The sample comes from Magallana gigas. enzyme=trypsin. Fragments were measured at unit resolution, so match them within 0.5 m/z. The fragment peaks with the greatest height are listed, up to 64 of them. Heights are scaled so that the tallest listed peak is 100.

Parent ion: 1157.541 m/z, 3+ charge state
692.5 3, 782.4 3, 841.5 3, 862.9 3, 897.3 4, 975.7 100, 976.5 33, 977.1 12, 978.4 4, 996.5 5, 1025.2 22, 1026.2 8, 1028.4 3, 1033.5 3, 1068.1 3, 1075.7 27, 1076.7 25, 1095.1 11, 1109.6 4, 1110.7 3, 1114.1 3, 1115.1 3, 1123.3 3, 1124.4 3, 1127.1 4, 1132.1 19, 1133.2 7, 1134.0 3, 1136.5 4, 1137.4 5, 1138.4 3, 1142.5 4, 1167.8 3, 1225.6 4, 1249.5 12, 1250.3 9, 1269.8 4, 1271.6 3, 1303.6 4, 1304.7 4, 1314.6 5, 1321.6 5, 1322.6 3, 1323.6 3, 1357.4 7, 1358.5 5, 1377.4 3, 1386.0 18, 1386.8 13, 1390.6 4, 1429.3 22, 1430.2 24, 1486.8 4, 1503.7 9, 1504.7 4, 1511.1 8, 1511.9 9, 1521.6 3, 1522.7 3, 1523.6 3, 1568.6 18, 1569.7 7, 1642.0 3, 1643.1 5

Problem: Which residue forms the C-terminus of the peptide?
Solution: Lysine, K.

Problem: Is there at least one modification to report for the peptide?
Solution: No reportable modification.

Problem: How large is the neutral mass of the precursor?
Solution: In daltons, 3469.601, from (m/z − 1.00728) × 3.

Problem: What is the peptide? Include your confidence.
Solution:
  TSFDYSGSEYAITVPERDEVDIVDMEDIFK	strong, 90%

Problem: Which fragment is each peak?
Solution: 782.4: y6, 897.3: y7, 975.7: y16^2+, 996.5: y8, 1025.2: y17^2+, 1075.7: y18^2+, 1095.1: y28^3+, 1109.6: y9, 1132.1: y19^2+, 1137.4: b10, 1138.4: b10 iso1, 1167.8: y20^2+, 1249.5: y21^2+, 1303.6: b12-H2O, 1304.7: b12-H2O iso1, 1321.6: b12, 1322.6: b12 iso1, 1357.4: y23^2+, 1386.0: y24^2+, 1429.3: y25^2+, 1503.7: b14-H2O, 1504.7: b14-H2O iso1, 1511.1: y26^2+, 1521.6: b14, 1522.7: b14 iso1, 1568.6: y27^2+, 1642.0: y28^2+